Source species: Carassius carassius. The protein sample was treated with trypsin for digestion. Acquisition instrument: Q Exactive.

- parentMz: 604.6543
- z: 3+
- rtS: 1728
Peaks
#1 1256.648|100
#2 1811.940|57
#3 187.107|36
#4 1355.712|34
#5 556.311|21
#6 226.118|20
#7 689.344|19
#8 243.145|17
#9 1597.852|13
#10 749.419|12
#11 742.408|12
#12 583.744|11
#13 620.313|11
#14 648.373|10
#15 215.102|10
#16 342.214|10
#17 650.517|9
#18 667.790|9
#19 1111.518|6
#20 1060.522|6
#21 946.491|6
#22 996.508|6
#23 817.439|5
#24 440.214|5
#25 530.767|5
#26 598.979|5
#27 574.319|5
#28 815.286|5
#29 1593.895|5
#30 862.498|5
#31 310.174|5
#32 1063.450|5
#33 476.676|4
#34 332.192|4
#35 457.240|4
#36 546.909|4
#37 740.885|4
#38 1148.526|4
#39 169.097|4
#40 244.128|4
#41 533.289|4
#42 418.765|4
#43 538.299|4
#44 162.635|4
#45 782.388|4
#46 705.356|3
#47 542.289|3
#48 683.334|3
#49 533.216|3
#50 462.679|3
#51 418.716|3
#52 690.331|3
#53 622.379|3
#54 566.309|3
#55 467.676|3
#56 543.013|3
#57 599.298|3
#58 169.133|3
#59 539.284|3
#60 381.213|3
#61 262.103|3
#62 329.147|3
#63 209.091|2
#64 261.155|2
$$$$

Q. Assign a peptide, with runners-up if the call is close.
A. DVNKVPVNEKDIEANK (prob. 99%)

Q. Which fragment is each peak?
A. 187.107 = a2 | 215.102 = b2 | 243.145 = y2-H2O | 244.128 = y2-NH3 | 261.155 = y2 | 329.147 = b3 | 332.192 = y3 | 342.214 = internal VNK | 440.214 = b4-NH3 | 457.240 = b4 | 530.767 = y9++ | 533.289 = y14+++ | 538.299 = b5-H2O | 539.284 = b5-NH3 | 556.311 = b5 | 566.309 = y15+++ | 574.319 = y5 | 598.979 = precursor-NH3+++ | 620.313 = y11-NH3++ | 683.334 = internal PVNEKD | 689.344 = y6 | 740.885 = b13++ | 742.408 = y13++ | 817.439 = y7 | 946.491 = y8 | 1060.522 = y9 | 1256.648 = y11 | 1355.712 = y12 | 1597.852 = y14 | 1811.940 = precursor